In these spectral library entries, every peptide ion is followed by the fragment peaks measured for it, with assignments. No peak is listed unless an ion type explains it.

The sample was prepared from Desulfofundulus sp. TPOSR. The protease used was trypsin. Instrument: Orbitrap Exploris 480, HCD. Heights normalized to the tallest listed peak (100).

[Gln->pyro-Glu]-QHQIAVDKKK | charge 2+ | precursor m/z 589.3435
101.07 3 imm Q
129.10 52 y(1)-H2O
130.09 9 y(1)-NH3
147.11 21 y(1)
221.10 20 a(2)
244.13 36 internal-DK
249.10 64 b(2)
257.20 14 y(2)-H2O
266.13 6 internal-HQ
275.21 33 y(2)
349.16 10 a(3)
372.23 5 internal-DKK
377.16 100 b(3)
403.30 27 y(3)
456.78 6 y(8)-NH3++
462.25 16 a(4)
490.24 42 b(4)
516.29 10 b(9)++
518.33 20 y(4)
561.28 38 b(5)
580.34 31 p-H2O++
617.40 16 y(5)
660.34 8 b(6)
670.43 4 y(6)-H2O
688.44 54 y(6)
758.35 3 b(7)-NH3
775.38 17 b(7)
801.52 37 y(7)
903.47 4 b(8)
911.58 4 y(8)-H2O
912.55 14 y(8)-NH3
929.58 23 y(8)
1031.56 11 b(9)
Conf.: 99%

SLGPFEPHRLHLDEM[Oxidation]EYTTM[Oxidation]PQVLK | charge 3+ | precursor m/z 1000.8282
129.10 52 y(1)-H2O
147.11 47 y(1)
173.13 72 a(2)
260.20 60 y(2)
325.19 28 internal-PQV
359.26 23 y(3)
374.17 22 internal-PFE
431.19 22 internal-GPFE
584.38 100 y(5)
613.31 24 y(10)++
631.31 25 b(6)
636.34 49 b(11)++
692.88 26 b(12)++
693.38 30 b(12)++ 13C
750.39 64 b(13)++
750.90 68 b(13)++ 13C
814.92 23 b(14)++
815.41 37 b(14)++ 13C
832.47 24 y(7)
933.51 38 y(8)
1021.51 21 b(9)
1096.57 26 y(9)
1127.04 41 b(19)-NH3++
1134.61 20 b(10)
1185.59 29 y(19)++
1200.56 27 b(20)-NH3++
Conf.: 99%

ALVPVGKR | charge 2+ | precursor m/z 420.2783
101.11 2 imm K
157.13 21 a(2)
169.13 12 internal-VP-CO
175.12 12 y(1)
185.13 42 b(2)
197.13 6 internal-VP
278.68 33 y(5)++
284.20 3 b(3)
328.22 8 y(6)++
360.24 5 y(3)
459.31 7 y(4)
556.36 100 y(5)
655.43 14 y(6)
Conf.: 95%

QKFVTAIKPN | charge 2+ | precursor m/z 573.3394
101.07 9 a(1)
120.08 12 imm F
173.13 37 internal-VT-CO
201.12 16 internal-VT
213.09 7 y(2)-NH3
230.11 100 y(2)
239.15 47 b(2)-H2O
240.13 51 b(2)-NH3
242.19 12 internal-IK
257.16 8 b(2)
286.18 11 internal-TAI
341.18 7 y(3)-NH3
358.21 34 y(3)
385.24 11 internal-VTAI
387.21 21 b(3)-NH3
404.23 19 b(3)
419.23 17 internal-FVTA
486.27 16 b(4)-NH3
509.31 9 y(9)++
542.33 20 y(5)
643.38 43 y(6)
657.37 13 b(6)-H2O
742.45 25 y(7)
770.46 21 b(7)-H2O
889.51 32 y(8)
898.55 8 b(8)-H2O
Conf.: 99%